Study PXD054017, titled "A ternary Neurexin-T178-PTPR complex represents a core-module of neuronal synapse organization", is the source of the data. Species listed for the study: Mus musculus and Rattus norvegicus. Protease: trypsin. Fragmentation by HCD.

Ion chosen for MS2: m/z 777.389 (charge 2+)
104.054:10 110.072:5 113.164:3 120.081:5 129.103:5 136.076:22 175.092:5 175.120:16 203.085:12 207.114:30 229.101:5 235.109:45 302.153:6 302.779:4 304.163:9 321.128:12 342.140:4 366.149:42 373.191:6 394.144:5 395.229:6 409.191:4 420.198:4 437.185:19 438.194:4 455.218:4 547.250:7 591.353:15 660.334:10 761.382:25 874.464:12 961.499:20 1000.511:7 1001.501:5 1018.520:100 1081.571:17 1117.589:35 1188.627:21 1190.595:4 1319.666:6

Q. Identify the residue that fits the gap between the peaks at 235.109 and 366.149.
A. A residue mass of 131.040, that of methionine (M), matches the observed gap of 131.040.

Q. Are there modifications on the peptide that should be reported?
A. Modifications to report: none.

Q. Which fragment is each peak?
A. {"y1 +R": 175.120, "y2 +E": 304.163, "y4 +NE": 547.250, "y5 +I": 660.334, "y6 +T": 761.382, "y7 +L": 874.464, "y8 +S": 961.499, "y9 +G": 1018.520, "y10 +V": 1117.589, "y11 +A": 1188.627, "y12 +M": 1319.666, "b2 +AY": 235.109, "b3 +M": 366.149, "b4 +A": 437.185, "y9-18": 1000.511, "y9-17": 1001.501, "a2": 207.114, "a4": 409.191, "int. MA-28": 175.092, "int. MA": 203.085, "int. MAV": 302.153, "imm M": 104.054, "imm Y": 136.076}

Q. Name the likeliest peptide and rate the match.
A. AYMAVGSLTINEER [very strong, 99%]

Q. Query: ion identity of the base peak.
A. The signal at m/z 1018.520 corresponds to y9, namely the last 9 residues (GSLTINEER), charge 1+.

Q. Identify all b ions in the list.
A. b2, b3 and b4.

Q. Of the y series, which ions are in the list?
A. y1, y2, y4, y5, y6, y7, y8, y9, y10, y11 and y12.

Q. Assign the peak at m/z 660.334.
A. m/z 660.334 is due to y5, that is, the last 5 residues (INEER), charge 1+.